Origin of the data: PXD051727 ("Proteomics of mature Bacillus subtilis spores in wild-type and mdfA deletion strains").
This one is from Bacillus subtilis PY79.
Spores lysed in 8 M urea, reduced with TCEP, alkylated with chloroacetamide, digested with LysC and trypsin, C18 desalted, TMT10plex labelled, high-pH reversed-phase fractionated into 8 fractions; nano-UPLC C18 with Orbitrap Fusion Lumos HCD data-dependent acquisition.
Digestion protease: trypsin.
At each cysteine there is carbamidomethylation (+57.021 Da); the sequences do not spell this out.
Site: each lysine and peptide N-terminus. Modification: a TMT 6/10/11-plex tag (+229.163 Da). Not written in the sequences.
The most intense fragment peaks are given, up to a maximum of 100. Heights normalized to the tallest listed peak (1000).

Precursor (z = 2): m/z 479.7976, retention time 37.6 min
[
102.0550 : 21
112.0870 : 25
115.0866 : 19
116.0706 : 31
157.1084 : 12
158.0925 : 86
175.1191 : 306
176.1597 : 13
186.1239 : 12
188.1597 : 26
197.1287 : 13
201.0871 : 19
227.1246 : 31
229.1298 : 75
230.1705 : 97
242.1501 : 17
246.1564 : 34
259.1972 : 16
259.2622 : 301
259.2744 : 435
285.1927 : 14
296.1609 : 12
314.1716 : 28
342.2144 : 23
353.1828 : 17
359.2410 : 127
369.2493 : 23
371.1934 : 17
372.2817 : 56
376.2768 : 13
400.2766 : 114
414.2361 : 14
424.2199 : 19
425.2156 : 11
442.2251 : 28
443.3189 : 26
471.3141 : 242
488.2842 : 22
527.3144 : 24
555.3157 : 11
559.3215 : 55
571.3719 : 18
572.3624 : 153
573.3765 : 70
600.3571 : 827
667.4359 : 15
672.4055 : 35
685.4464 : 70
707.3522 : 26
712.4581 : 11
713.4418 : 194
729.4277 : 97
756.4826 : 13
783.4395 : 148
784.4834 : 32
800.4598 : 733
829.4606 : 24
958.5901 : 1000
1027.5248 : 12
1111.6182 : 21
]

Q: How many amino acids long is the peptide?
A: The peptide is 7 residues long.

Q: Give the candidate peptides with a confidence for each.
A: GLAEIAR (95%)

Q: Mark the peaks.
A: [(958.5901, "precursor+"), (600.3571, "b4+"), (175.1191, "y1+"), (471.3141, "b3+"), (713.4418, "b5+"), (572.3624, "a4+"), (359.2410, "y3+"), (400.2766, "b2+"), (230.1705, "cleaved tag"), (158.0925, "y1-NH3+"), (229.1298, "y2-NH3+"), (685.4464, "a5+"), (372.2817, "a2+"), (559.3215, "y5+"), (672.4055, "y6+"), (246.1564, "y2+"), (784.4834, "b6+"), (314.1716, "int. LAE"), (443.3189, "a3+"), (112.0870, "imm R-NH3"), (342.2144, "y3-NH3+"), (488.2842, "y4+"), (102.0550, "imm E"), (259.1972, "a1+"), (756.4826, "a6+"), (157.1084, "y1-H2O+"), (296.1609, "int. LAE-H2O")]

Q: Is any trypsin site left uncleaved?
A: None were missed.